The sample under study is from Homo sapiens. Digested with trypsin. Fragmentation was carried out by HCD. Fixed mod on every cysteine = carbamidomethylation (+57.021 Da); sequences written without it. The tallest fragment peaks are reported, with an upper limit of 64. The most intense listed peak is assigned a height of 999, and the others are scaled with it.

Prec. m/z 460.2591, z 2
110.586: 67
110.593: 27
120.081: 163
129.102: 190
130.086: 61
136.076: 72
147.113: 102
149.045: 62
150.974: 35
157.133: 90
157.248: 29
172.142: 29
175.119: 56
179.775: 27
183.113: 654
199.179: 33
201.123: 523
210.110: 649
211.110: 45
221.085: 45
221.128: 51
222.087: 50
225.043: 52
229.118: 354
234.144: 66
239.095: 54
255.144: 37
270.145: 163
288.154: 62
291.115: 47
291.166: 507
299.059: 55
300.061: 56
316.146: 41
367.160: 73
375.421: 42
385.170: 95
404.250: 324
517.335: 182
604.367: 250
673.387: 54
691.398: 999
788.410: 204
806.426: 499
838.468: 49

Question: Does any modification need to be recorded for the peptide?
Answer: Yes. Present: deamidation on N2.

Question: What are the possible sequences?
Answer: LN(+0.98)SSLIGSK [0.99]

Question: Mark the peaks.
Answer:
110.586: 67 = n/a
110.593: 27 = n/a
120.081: 163 = n/a
129.102: 190 = y(1)-H2O
130.086: 61 = y(1)-NH3
136.076: 72 = n/a
147.113: 102 = y(1)
149.045: 62 = n/a
150.974: 35 = n/a
157.133: 90 = n/a
157.248: 29 = n/a
172.142: 29 = n/a
175.119: 56 = n/a
179.775: 27 = n/a
183.113: 654 = n/a
199.179: 33 = n/a
201.123: 523 = a(2)
210.110: 649 = n/a
211.110: 45 = b(2)-H2O
221.085: 45 = n/a
221.128: 51 = n/a
222.087: 50 = n/a
225.043: 52 = n/a
229.118: 354 = b(2)
234.144: 66 = y(2)
239.095: 54 = n/a
255.144: 37 = n/a
270.145: 163 = n/a
288.154: 62 = a(3)
291.115: 47 = n/a
291.166: 507 = y(3)
299.059: 55 = n/a
300.061: 56 = n/a
316.146: 41 = n/a
367.160: 73 = n/a
375.421: 42 = n/a
385.170: 95 = b(4)-H2O
404.250: 324 = y(4)
517.335: 182 = y(5)
604.367: 250 = y(6)
673.387: 54 = y(7)-H2O
691.398: 999 = y(7)
788.410: 204 = y(8)-H2O
806.426: 499 = y(8)
838.468: 49 = n/a

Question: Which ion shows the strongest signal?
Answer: The ion y(7) accounts for m/z 691.398: the last 7 residues (SSLIGSK), charge 1+.